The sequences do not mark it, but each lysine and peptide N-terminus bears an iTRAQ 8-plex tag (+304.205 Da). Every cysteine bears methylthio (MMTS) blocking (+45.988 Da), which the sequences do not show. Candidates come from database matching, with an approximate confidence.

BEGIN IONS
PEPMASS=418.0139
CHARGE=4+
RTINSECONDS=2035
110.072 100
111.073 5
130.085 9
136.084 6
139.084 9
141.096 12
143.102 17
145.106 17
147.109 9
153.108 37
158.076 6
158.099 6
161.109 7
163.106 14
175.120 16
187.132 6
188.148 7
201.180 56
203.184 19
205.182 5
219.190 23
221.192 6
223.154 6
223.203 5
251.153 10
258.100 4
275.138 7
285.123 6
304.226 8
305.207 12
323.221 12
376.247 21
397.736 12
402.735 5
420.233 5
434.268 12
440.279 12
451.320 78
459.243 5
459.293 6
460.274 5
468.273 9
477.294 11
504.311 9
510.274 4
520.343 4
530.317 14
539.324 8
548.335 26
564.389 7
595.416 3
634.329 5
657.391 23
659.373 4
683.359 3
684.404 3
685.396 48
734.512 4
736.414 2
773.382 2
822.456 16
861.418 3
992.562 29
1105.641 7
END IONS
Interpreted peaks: 451.320 (y1), 734.512 (y4), 376.247 (b1), 477.294 (b2), 548.335 (b3), 685.396 (b4), 822.456 (b5), 468.273 (b6^2), 992.562 (b7), 1105.641 (b8), 459.293 (b2-H2O), 520.343 (a3), 223.154 (int(HL-CO)), 251.153 (int(HL)), 110.072 (immonium H), 111.073 (immonium H isotope)
Match: ATAHHLGLLK
Reliability: very high
Next best: none in contention
Modifications: only the fixed ones
Chemical formula: C62[13C]14H129N21[15N]2O18
Share of listed intensity explained: 44%
Backbone bonds with an ion: 9 of 9
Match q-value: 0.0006
Source protein: Developmentally-regulated GTP-binding protein 1 (DRG1, Q9Y295)
Protein positions: 23-32
Neutral mass: 1668.026 Da
Order not fixed by the main ion series: none

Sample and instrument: Species sampled: Homo sapiens. Experimental condition: strain: Calu-3; material: cells. Digestion was done with trypsin. MS instrument: TripleTOF 5600.